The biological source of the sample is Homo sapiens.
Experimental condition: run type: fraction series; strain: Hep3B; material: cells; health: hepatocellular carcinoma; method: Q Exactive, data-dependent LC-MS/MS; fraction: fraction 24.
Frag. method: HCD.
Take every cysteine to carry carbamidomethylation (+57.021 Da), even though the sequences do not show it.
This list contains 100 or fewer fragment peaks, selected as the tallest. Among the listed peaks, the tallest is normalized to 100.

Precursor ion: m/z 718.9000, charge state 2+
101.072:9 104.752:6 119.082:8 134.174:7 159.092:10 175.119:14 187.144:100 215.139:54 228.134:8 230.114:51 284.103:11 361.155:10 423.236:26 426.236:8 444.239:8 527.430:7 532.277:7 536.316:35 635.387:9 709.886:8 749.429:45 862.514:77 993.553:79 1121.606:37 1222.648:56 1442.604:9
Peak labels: 187.14 [a2], 993.55 [y8], 862.51 [y7], 1222.65 [y10], 215.14 [b2], 230.11 [int TQ], 749.43 [y6], 1121.61 [y9], 536.32 [y4], 423.24 [y3], 175.12 [y1], 361.16 [int TQM], 101.07 [Q immonium], 635.39 [y5], 709.89 [p-H2O^2], 444.24 [b4], 426.24 [b4-H2O], 228.13 [int LN]
Assignment: TLTQMLNVIFTR, probability 0.99
Modifications: none
Molecular formula: C64H109N17O18S
Error: -0.2 ppm
Explained intensity: 91%
Source protein: Brefeldin A-inhibited guanine nucleotide-exchange protein 2 (ARFGEF2, Q9Y6D5)
Location: 185-196
Order not fixed by the main ion series: T1-L2, F10-T11